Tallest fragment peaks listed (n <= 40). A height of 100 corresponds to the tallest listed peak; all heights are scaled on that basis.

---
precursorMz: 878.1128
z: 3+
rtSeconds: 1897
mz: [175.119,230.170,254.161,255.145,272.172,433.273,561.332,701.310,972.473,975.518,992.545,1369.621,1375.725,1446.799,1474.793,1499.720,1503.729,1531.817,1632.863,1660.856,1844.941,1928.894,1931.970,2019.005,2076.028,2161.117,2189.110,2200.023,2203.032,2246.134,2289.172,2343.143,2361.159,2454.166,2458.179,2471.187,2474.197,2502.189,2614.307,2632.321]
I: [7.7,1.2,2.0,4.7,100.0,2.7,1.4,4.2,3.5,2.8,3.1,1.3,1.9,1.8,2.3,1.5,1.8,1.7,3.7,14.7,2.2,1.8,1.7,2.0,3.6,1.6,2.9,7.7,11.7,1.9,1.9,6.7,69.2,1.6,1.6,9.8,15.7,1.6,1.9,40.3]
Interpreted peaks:
- y1 +R, 175.119
- y2 +P, 272.172
- y10, 972.473
- b1 +[+304.2071]-Q, 433.273
- b2 +Q, 561.332
- b6, 992.545
- b10, 1375.725
- b11 +V, 1474.793
- b12 +G, 1531.817
- b13 +E, 1660.856
- b15 +PS, 1844.941
- b16 +S, 1931.970
- b17 +S, 2019.005
- b18 +G, 2076.028
- b19 +L, 2189.110
- b20 +G, 2246.134
- b21 +D, 2361.159
- y2-18, 254.161
- y2-17, 255.145
- b6-17, 975.518
- b21-18, 2343.143
- a11, 1446.799
- a13, 1632.863
- a19, 2161.117
- parent, 2632.321
Best hit: [+304.2071]-QQTSSRPQASVGEPSSSGLGDPR [0.99]
Modified residues: a TMTpro tag on the N-terminus
Theoretical neutral mass: 2631.3173 Da
Backbone bonds with an ion: 15 of 22
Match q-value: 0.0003
Neutral mass: 2631.317 Da
Residues whose order the peaks leave open: T3-R6, P7-S10, P14-S15

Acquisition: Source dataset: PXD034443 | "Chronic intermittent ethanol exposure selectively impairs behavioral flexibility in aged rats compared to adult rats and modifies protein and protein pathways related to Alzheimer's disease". The sample material stems from Rattus norvegicus. Recorded for this sample: material: hippocampus; time: aged (70 weeks old at start); tmt mix: ethanol gavage and water gavage rats; fraction: 13. Peptides were produced with trypsin as the protease. Spectra from Q Exactive HF.